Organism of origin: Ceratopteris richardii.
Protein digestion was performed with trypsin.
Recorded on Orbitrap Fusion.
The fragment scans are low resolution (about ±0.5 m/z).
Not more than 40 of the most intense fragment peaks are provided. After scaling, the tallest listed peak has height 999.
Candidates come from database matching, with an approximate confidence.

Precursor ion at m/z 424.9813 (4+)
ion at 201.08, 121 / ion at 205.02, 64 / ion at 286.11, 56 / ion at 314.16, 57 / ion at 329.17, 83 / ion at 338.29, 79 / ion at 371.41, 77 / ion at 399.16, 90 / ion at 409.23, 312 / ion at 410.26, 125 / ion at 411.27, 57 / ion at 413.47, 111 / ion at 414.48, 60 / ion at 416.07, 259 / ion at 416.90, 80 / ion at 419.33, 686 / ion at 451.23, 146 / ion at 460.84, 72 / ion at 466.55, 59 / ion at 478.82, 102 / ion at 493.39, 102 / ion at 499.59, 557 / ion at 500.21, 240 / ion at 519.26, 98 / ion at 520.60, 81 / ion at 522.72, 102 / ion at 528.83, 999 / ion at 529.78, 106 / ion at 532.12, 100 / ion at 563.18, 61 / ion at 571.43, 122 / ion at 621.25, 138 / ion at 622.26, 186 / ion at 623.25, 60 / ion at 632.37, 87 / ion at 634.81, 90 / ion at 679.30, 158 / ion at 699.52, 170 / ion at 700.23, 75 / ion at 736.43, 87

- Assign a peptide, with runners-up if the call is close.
    ISVEALKPSDTFPHR [0.99]

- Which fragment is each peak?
  b2+ (201.08), y3++ (205.02), y5++ (329.17), b7++ (371.41), y3+ (409.23), b8++ (419.33), y8++ (478.82), y13+++ (499.59), b5+ (500.21), y14+++ (528.83), b11++ (571.43), y11++ (634.81), y12++ (699.52)

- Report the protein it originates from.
  Glycine cleavage system P protein (KP509_33G048300, A0A8T2QQG9), residues 61 to 75.

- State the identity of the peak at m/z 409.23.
  The identity of the m/z 409.23 peak is y3+: the last 3 residues (PHR), charge 1+.

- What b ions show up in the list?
  b2, b5, b7, b8 and b11.

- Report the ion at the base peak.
  What appears at m/z 528.83 is y14+++, namely the last 14 residues (SVEALKPSDTFPHR), charge 3+.